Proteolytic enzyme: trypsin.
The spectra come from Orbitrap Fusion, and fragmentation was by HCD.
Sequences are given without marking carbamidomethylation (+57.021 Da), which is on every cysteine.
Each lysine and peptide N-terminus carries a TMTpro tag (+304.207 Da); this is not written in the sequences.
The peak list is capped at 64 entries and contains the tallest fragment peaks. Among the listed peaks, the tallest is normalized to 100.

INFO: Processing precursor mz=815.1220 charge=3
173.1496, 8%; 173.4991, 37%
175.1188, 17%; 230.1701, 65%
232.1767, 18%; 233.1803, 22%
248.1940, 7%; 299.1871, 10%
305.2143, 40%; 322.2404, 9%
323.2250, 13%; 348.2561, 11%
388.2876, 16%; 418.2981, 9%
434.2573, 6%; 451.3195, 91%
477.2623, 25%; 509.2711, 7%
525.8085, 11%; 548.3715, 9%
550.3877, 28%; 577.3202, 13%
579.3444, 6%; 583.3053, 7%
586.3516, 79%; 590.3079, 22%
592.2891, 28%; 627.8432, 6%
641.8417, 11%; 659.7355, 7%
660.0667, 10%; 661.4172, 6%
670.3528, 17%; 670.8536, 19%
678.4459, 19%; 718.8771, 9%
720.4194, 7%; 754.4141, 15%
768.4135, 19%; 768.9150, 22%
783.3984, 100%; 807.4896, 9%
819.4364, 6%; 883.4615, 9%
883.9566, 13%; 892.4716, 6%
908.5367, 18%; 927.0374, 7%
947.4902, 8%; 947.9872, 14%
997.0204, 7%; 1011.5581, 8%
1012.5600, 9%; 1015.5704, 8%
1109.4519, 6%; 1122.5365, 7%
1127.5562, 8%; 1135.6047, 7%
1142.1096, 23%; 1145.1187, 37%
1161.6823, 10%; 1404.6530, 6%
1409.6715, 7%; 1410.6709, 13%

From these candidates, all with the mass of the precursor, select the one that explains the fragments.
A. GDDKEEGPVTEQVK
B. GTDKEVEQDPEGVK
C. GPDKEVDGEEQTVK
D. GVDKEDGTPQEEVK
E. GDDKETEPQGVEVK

A

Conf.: 99%
Ions assigned: 305.2143 is cleaved tag; 451.3195 is y1; 477.2623 is b2; 550.3877 is y2; 577.3202 is b5^2; 592.2891 is b3; 641.8417 is b6^2; 661.4172 is y3-17; 670.3528 is b7^2; 670.8536 is b7^2+i; 678.4459 is y3; 718.8771 is b8^2; 768.4135 is b9^2; 768.9150 is b9^2+i; 807.4896 is y4; 883.4615 is b11^2; 883.9566 is b11^2+i; 908.5367 is y5; 947.4902 is b12^2; 947.9872 is b12^2+i; 997.0204 is b13^2; 1161.6823 is y8